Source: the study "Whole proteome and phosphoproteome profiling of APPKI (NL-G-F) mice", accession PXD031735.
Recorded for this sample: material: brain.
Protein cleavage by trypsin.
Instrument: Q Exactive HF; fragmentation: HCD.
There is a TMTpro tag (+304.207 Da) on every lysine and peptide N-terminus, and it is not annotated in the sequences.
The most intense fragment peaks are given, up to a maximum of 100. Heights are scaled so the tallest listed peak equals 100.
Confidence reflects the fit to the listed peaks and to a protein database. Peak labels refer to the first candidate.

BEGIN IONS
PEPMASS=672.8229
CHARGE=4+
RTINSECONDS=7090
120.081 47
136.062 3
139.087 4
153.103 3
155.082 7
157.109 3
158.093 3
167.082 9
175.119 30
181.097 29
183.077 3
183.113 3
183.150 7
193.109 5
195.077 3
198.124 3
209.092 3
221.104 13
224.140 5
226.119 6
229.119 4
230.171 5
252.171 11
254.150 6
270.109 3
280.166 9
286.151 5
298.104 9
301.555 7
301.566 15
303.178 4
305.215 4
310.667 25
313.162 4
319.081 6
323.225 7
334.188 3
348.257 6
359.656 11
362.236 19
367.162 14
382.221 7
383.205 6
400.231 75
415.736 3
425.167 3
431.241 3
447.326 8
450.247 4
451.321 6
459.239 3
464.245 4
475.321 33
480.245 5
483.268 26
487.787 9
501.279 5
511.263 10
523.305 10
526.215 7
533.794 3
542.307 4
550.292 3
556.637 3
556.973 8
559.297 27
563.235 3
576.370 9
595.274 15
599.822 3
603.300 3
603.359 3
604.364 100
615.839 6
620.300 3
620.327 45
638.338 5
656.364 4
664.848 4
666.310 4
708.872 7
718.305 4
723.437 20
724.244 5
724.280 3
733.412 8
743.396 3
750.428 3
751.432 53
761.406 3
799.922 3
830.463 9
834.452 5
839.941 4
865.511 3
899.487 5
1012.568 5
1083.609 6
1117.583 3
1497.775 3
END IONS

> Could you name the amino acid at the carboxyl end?
R = arginine.

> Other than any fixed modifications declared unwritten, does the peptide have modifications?
Yes; oxidation on M6, phosphorylation on S13 and phosphorylation on T17.

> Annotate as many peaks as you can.
175.12 y1 +R; 303.18 y2 +Q; 400.23 y3 +P; 718.31 y5 +HT(+79.97); 359.66 y5^2+; 362.24 b1 +G; 475.32 b2 +I; 604.36 b3 +E; 751.43 b4 +F; 157.11 y1-H2O; 158.09 y1-NH3; 286.15 y2-NH3; 382.22 y3-H2O; 383.21 y3-NH3; 483.27 y4-H3PO4; 563.24 y4-H2O; 620.33 y5-H3PO4; 310.67 y5-H3PO4^2+; 415.74 y7-H3PO4^2+; 1117.58 b8-CH4SO; 447.33 a2; 576.37 a3; 723.44 a4; 198.12 internal PQ-CO; 226.12 internal PQ; 229.12 internal DL; 319.08 internal HT(+79.97); 120.08 immonium F; 305.22 whole tag

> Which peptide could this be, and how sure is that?
GIEFPM(+15.99)ADLDALS(+79.97)PIHT(+79.97)PQR [90%]

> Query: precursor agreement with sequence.
The computed m/z is 672.8171; the error is therefore +8.7 ppm.

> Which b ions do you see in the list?
b1, b2, b3 and b4.